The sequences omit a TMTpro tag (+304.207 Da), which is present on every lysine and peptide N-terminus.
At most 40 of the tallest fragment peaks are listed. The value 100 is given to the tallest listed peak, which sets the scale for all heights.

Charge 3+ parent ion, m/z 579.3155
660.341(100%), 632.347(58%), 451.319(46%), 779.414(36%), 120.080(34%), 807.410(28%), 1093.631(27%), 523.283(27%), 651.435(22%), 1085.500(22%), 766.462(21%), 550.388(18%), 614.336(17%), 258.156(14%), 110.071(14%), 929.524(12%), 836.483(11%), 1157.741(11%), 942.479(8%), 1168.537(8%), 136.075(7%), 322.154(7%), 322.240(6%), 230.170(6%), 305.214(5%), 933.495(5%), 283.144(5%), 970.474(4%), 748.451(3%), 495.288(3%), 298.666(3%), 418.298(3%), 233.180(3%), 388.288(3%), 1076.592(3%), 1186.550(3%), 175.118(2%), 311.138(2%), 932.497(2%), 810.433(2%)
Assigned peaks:
110.071  H immonium
120.080  F immonium
136.075  Y immonium
283.144  int FY-CO
305.214  tag ion
311.138  int FY
451.319  y1+
495.288  a1+
523.283  b1+
550.388  y2+
632.347  a2+
651.435  y3+
660.341  b2+
748.451  y4-H2O+
766.462  y4+
779.414  a3+
807.410  b3+
929.524  y5+
942.479  a4+
970.474  b4+
1076.592  y6+
1085.500  b5+
1168.537  b6-H2O+
1186.550  b6+
Match: W(+31.99)HFYDTVK
Confidence: 90%
Precursor mass error: +1.2 ppm | Protein: Succinate dehydrogenase [ubiquinone] flavoprotein subunit, mitochondrial (Sdha, Q8K2B3) | Location: 121-128 | Taxon: Mus musculus | Precursor neutral mass: 1734.925 Da

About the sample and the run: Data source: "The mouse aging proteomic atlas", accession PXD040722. Origin (species): Mus musculus. Experimental condition: strain: C57BL/6J; genotype: wild type; mixed in run: ages 6, 15, 24 and 30 months. Protein digestion was performed with trypsin. Source instrument: Orbitrap Fusion Lumos.